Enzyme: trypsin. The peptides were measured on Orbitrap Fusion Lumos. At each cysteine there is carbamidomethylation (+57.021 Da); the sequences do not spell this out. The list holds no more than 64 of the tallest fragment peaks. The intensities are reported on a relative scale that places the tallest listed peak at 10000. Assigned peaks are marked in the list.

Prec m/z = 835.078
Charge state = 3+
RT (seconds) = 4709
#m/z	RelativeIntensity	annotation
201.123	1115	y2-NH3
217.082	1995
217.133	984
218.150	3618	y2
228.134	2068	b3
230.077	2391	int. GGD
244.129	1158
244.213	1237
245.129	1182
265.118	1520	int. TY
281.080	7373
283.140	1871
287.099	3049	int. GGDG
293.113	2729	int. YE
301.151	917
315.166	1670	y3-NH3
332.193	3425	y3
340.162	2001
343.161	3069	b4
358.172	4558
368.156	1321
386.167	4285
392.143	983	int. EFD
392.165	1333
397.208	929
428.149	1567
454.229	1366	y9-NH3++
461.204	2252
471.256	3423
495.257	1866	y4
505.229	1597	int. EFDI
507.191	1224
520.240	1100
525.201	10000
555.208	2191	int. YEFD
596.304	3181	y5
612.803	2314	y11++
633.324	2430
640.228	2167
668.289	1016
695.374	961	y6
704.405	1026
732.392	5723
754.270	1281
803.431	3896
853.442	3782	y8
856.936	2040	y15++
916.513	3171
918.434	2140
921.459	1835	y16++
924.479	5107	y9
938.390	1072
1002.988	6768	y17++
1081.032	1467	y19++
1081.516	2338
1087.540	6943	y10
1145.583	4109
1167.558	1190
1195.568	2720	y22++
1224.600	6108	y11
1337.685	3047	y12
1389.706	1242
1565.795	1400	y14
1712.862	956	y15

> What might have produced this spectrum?
IGGDGVYEFDILHYAGTVTYNAK - 0.99

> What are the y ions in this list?
y2, y3, y4, y5, y6, y8, y9, y10, y11, y12, y14, y15, y16, y17, y19 and y22.